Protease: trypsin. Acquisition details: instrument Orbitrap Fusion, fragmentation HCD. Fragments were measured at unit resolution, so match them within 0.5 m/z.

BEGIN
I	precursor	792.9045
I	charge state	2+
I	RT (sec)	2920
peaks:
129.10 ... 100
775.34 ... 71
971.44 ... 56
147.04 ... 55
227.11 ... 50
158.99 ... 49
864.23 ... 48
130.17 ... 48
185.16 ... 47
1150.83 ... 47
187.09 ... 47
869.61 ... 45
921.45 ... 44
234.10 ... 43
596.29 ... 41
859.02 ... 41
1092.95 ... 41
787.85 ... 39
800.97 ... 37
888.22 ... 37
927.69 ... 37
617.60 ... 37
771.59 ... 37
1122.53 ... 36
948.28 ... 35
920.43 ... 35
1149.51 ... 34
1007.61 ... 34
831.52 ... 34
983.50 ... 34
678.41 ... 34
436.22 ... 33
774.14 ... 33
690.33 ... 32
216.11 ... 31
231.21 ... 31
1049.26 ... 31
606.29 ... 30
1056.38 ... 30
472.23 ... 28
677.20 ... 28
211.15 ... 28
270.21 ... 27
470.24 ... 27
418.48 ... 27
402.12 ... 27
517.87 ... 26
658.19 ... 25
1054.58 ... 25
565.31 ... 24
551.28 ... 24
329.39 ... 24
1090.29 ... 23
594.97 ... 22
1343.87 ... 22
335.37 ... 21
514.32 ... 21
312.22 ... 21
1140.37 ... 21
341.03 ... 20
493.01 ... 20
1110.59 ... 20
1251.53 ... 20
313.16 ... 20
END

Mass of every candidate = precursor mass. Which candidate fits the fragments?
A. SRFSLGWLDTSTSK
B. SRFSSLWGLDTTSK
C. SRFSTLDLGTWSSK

Option: B; peptide: SRFSSLWGLDTTSK. b and y ions matched in the spectrum: 3 for A, 11 for B and 3 for C.

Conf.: near certain
Ions assigned: 129.10 -> y1-H2O, 147.04 -> y1, 158.99 -> Imm-W, 216.11 -> a2, 227.11 -> b2-NH3, 234.10 -> y2, 335.37 -> y3, 436.22 -> y4, 517.87 -> b9++, 551.28 -> y5, 565.31 -> b5, 678.41 -> b6, 864.23 -> b7, 921.45 -> b8, 1149.51 -> b10